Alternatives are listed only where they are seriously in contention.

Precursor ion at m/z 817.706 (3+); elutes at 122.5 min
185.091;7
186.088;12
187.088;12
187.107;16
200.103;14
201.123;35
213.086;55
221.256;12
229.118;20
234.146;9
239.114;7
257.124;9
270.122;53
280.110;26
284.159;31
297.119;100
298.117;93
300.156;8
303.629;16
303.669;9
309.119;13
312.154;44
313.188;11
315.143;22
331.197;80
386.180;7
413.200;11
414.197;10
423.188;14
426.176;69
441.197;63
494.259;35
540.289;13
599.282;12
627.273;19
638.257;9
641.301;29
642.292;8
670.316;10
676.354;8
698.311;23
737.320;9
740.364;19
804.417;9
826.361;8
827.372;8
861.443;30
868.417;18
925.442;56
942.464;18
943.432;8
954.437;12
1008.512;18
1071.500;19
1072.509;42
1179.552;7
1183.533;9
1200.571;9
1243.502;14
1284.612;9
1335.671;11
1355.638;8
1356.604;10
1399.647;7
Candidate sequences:
1. (-17.03)-QWQPDVEWAQQFGGAVM(+15.99)YPSK (99%)
Elemental formula: C113H155N27O33S; Monoisotopic mass: 2450.1001 Da; Cleavages seen: 14 of 20; Protein: NADH dehydrogenase [ubiquinone] iron-sulfur protein 2, mitochondrial (NDUFS2, O75306); Taxon: Homo sapiens; Measured neutral mass: 2450.096 Da; Residues the ladder does not order: Q1-W2, P4-D5, E7-W8, A9-Q10, G14-A15, S20-K21
Peak assignments:
- internal PS, 185.091
- internal GGA, 186.088
- internal AQ, 200.103
- internal VE-CO, 201.123
- internal PD, 213.086
- internal VE, 229.118
- y2, 234.146
- internal QQ, 257.124
- a2, 270.122
- b2-H2O, 280.110
- b2, 298.117
- internal PDV, 312.154
- y3-H2O, 313.188
- internal WQ, 315.143
- y3, 331.197
- internal WAQ, 386.180
- b3, 426.176
- internal PDVE, 441.197
- y4, 494.259
- internal PDVEW, 627.273
- b5, 638.257
- y5, 641.301
- internal PDVEWA, 698.311
- b6, 737.320
- y6, 740.364
- y9-CH4SO, 861.443
- y8, 868.417
- y9, 925.442
- y10-CH4SO, 1008.512
- y10, 1072.509
- y11-NH3, 1183.533
- y11, 1200.571
- y13-CH4SO, 1335.671
- y13, 1399.647

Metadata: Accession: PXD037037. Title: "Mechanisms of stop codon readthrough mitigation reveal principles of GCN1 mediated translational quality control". The study covers Caenorhabditis elegans and Homo sapiens. The peptides result from digestion with trypsin. Instrument: Q Exactive HF (fragmentation by HCD).